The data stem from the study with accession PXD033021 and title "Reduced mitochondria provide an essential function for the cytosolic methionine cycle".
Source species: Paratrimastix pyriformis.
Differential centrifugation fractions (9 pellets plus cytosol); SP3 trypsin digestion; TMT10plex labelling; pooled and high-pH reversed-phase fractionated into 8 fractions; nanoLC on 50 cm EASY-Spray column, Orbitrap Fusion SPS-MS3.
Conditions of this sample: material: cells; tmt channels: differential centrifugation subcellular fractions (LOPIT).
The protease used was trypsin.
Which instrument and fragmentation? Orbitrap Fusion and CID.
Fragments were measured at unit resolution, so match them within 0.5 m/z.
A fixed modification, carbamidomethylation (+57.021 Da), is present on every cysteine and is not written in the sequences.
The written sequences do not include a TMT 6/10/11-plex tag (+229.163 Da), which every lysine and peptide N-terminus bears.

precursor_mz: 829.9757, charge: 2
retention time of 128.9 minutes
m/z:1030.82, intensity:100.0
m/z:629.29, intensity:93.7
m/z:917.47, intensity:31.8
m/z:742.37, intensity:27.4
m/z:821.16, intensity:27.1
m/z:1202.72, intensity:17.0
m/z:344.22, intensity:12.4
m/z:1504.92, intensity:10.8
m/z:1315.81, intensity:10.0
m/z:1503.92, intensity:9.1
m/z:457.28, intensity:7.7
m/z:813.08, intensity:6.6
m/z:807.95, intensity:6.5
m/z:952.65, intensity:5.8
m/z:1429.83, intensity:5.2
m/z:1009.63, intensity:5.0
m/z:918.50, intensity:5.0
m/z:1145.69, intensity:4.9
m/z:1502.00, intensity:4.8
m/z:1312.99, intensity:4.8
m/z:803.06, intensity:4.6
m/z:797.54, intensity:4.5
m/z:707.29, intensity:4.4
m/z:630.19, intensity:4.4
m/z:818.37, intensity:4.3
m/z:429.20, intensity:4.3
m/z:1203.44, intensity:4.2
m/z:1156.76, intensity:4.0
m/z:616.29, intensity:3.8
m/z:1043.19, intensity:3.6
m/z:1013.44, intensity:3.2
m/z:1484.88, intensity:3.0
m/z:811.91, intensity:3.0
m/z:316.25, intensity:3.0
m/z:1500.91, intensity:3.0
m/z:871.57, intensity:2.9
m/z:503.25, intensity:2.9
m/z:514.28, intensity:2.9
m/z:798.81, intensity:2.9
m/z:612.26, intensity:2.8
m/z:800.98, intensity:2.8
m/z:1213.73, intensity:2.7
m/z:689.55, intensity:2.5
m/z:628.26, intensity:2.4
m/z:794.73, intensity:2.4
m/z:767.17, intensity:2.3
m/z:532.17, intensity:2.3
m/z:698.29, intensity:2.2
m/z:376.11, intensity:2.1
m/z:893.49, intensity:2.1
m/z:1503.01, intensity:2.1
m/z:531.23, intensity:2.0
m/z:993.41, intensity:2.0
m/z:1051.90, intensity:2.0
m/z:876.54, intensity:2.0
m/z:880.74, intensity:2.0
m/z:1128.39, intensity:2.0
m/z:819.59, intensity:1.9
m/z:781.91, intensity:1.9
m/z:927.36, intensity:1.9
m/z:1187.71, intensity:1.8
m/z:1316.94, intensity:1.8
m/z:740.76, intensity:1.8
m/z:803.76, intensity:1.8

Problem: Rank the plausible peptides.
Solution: NLGDLPLGFGVTAR [very strong, 99%]

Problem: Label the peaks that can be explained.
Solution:
ion	m/z
y5	503.25
y7	707.29
y9	917.47
y10	1030.82
y11	1145.69
y12	1202.72
y13	1315.81
b1	344.22
b2	457.28
b3	514.28
b4	629.29
b5	742.37
b7	952.65
b8	1009.63
b9	1156.76
b10	1213.73
b13	1484.88
y7-H2O	689.55
b4-NH3	612.26
a1	316.25
precursor-H2O++	821.16
b4 isotope	630.19
y9 isotope	918.50
y13 isotope	1316.94

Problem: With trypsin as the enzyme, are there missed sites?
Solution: There are none.